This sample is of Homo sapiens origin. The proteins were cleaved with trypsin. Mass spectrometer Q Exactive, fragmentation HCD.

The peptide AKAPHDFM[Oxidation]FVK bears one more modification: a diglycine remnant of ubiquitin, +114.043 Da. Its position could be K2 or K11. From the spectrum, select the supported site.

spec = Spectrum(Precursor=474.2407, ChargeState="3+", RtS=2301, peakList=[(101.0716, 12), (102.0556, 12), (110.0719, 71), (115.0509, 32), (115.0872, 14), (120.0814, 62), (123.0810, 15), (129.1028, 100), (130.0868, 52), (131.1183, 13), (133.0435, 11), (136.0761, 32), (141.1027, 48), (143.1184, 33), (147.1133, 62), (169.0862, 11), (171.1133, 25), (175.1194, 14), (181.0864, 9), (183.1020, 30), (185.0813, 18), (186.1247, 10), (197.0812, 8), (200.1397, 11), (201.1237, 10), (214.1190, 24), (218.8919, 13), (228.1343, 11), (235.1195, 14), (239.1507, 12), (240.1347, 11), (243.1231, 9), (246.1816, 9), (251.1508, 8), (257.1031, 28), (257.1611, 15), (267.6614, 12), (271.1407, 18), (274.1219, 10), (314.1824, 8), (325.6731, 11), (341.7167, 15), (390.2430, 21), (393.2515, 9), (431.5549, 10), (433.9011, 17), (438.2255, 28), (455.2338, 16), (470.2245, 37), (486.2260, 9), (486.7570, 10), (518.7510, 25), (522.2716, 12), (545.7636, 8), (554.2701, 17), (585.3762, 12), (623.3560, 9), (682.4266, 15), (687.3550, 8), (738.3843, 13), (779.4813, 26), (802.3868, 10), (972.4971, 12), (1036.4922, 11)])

K2 is the modified position, so the peptide reads AK[GG]APHDFM[Oxidation]FVK. Agreement with y1 at 147.1133, y7^2 at 470.2245 and y8^2 at 518.7510 is found for K2 but not for K11.

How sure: 99%
Explained peaks: 129.1028: y1-H2O; 110.0719: imm H; 120.0814: imm F; 147.1133: y1; 130.0868: y1-NH3; 470.2245: y7^2; 438.2255: y7-CH4SO^2; 518.7510: y8^2; 554.2701: y9^2; 738.3843: y6-CH4SO; 522.2716: y9-CH4SO^2; 972.4971: y8-CH4SO; 1036.4922: y8; 802.3868: y6; 623.3560: y5-CH4SO; 246.1816: y2; 393.2515: y3; 314.1824: b2; 687.3550: y5